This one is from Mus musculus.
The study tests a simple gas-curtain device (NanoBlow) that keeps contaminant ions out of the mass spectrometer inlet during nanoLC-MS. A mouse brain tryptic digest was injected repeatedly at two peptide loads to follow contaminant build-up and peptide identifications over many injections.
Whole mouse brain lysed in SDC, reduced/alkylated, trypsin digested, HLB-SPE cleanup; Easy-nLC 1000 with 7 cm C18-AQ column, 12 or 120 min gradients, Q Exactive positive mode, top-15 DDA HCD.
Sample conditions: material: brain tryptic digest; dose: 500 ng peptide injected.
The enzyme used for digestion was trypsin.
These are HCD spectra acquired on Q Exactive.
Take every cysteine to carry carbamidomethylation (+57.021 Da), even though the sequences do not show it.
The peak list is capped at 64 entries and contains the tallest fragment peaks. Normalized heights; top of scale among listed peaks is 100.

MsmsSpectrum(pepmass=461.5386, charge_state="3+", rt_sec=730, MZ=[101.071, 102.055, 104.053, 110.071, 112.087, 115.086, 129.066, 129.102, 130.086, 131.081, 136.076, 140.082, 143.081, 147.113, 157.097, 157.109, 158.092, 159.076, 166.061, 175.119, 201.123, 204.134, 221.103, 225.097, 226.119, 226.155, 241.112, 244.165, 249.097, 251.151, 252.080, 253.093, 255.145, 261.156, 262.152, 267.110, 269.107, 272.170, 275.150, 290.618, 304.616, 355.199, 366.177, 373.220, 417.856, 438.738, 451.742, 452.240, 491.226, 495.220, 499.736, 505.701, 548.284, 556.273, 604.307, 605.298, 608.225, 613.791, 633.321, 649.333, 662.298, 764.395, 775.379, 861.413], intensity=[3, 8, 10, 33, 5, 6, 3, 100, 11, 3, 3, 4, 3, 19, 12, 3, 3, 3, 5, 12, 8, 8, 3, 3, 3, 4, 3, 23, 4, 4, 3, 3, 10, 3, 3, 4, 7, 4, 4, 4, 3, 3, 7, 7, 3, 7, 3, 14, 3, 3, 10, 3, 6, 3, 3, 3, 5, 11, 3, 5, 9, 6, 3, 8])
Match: MHDSHLSSDEPK, probability 99%
Chemical formula: C56H87N17O22S
Precursor error: +0.5 ppm
Matched intensity: 51%
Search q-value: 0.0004
Protein: Excitatory amino acid transporter 2 (Slc1a2, P43006)
Protein positions: 18-29
Protein's organism: Mus musculus
Measured neutral mass: 1381.594 Da
Order taken from the database: D3-H5, S7-D9
Fragment matches: 129.102 y_1-H2O, 110.071 Imm-H, 244.165 y_2, 147.113 y_1, 130.086 y_1-NH3, 104.053 Imm-M, 662.298 y_6, 102.055 Imm-E, 269.107 b_2, 608.225 b_5, 226.155 y_2-H2O, 241.112 a_2, 355.199 y_3-H2O, 304.616 b_5++, 417.856 y_11+++, 775.379 y_7, 505.701 b_9++
Likely interfering peptide: RYVETPR (2+, m/z 460.75): 175.119 y_1, 272.170 y_2, 373.220 y_3, 548.284 b_4, 649.333 b_5, 764.395 y_6